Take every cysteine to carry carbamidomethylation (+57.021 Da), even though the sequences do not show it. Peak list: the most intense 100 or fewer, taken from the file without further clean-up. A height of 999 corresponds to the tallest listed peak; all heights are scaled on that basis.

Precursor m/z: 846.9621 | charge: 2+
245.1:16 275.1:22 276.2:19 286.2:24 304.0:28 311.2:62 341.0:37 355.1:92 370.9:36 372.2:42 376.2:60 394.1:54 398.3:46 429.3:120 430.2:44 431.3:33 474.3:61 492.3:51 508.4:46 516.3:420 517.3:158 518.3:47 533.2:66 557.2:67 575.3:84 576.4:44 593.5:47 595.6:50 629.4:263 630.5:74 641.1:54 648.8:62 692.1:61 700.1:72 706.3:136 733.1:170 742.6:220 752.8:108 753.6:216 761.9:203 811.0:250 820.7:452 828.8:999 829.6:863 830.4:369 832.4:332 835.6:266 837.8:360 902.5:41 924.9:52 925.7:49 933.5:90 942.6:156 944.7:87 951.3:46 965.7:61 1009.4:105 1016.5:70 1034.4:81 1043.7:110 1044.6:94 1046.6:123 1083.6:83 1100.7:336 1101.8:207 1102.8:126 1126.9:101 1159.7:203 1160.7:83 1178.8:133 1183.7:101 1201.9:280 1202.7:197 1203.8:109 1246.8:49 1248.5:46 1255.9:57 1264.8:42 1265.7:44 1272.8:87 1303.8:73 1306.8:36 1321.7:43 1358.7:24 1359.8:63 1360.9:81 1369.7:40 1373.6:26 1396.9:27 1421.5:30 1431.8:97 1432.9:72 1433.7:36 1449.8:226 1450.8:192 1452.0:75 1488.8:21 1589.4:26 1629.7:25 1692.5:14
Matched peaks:
y3	372.2
y4	429.3
y5	516.3
y6	629.4
y7	742.6
y9	942.6
y10	1043.7
y11	1100.7
y12	1201.9
y13	1272.8
y14	1359.8
y15++	761.9
b5	492.3
b6	593.5
b13	1264.8
b14	1321.7
b15	1449.8
y11-NH3	1083.6
y12-H2O	1183.7
b5-H2O	474.3
b6-H2O	575.3
b9-H2O	832.4
b10-H2O	933.5
b11-H2O	1046.6
b12-H2O	1159.7
b13-H2O	1246.8
b14-H2O	1303.8
b15-H2O	1431.8
parent-H2O++	837.8
y4 isotope	430.2
y5 isotope	517.3
y6 isotope	630.5
y11 isotope	1101.8
b12-H2O isotope	1160.7
y12 isotope	1202.7
b15 isotope	1450.8
First choice: VAYSATGTVTLLSGQPK
ID confidence: 99%
Modified residues: none | Formula: C75H125N19O25 | Theoretical neutral mass: 1691.9094 Da | Bond coverage: 13 of 16 | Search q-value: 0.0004 | Residues the ladder does not order: V1-A2, V9-T10, P16-K17

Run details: Sample organism: Populus tremula x Populus alba. Recorded for this sample: strain: INRA 717-1B4; material: leaf; extract: chitin bead affinity pull-down, SDS-PAGE gel slice in-gel tryptic digest. Peptides were generated by digestion with trypsin. Instrument used: LTQ Orbitrap Velos. Low-resolution MS/MS; allow 0.5 m/z on fragment masses.